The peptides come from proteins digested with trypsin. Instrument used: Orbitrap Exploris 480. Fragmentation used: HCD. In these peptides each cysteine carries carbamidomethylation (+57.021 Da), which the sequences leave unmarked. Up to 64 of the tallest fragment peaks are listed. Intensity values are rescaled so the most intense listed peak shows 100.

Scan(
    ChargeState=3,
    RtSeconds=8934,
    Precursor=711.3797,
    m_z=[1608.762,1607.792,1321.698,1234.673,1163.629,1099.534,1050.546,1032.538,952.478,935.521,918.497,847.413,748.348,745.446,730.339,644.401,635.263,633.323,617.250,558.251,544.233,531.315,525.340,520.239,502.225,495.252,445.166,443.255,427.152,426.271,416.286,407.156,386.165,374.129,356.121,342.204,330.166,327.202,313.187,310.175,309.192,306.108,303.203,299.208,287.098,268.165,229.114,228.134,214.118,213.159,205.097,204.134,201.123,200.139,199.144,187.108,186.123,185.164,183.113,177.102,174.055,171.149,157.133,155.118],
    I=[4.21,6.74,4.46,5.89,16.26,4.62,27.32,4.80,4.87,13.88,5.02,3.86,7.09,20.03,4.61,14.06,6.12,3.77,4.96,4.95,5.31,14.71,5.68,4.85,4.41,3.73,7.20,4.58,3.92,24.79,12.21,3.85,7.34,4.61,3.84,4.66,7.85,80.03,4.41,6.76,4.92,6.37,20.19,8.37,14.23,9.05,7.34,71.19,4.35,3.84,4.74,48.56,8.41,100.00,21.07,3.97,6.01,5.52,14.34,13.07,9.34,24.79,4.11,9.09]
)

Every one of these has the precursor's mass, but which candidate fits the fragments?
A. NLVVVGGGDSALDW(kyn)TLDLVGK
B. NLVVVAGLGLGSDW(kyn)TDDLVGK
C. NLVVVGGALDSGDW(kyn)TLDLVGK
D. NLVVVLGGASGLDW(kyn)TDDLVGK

Answer: A
b and y ion matches: 16 for A, 9 for B, 13 for C and 9 for D.

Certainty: 90%
Explained peaks:
- internal VV-CO, 171.149
- internal LV-CO, 185.164
- y2-H2O+, 186.123
- y2-NH3+, 187.108
- internal VV, 199.144
- a2+, 200.139
- y2+, 204.134
- internal LV, 213.159
- internal VGG, 214.118
- b2+, 228.134
- internal GGGD, 287.098
- a3+, 299.208
- y3+, 303.203
- internal DW(kyn), 306.108
- b3-H2O+, 309.192
- b3-NH3+, 310.175
- internal VVGG, 313.187
- b3+, 327.202
- internal TLD, 330.166
- internal LDL, 342.204
- internal DW(kyn)T, 407.156
- y4+, 416.286
- b4+, 426.271
- internal LDW(kyn)T, 520.239
- b5+, 525.340
- y5+, 531.315
- y6+, 644.401
- y7+, 745.446
- y8-NH3+, 918.497
- y8+, 935.521
- b11-NH3+, 952.478
- y9-H2O+, 1032.538
- y9+, 1050.546
- y10+, 1163.629
- y11+, 1234.673
- y12+, 1321.698
- y16+, 1607.792